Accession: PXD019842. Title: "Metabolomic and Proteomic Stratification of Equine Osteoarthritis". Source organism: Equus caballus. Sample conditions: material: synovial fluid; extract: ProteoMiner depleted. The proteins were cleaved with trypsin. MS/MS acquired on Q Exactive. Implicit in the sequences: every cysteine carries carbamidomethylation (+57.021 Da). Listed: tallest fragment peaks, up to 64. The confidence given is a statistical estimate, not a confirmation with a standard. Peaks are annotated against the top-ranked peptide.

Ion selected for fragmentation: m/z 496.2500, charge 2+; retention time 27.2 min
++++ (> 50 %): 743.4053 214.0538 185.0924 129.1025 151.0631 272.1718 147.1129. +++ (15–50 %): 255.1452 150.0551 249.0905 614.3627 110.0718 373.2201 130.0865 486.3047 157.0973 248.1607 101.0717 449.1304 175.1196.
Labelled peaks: y(1) at 175.1196, y(2) at 272.1718, y(3) at 373.2201, y(4) at 486.3047, y(5) at 614.3627, y(6) at 743.4053, b(2) at 249.0905, y(2)-17 at 255.1452, b(2)-64 at 185.0924, immonium Q at 101.0717
Peptide call: TM[Oxidation]EQLTPR [very strong]
Mods: oxidation on M2
Calculated monoisotopic mass: 990.4804 Da
Error: +5.1 ppm
Explained intensity: 51%
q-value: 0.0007
Taxon: Equus caballus
Observed mass: 990.485 Da
Order not fixed by the main ion series: T1-M2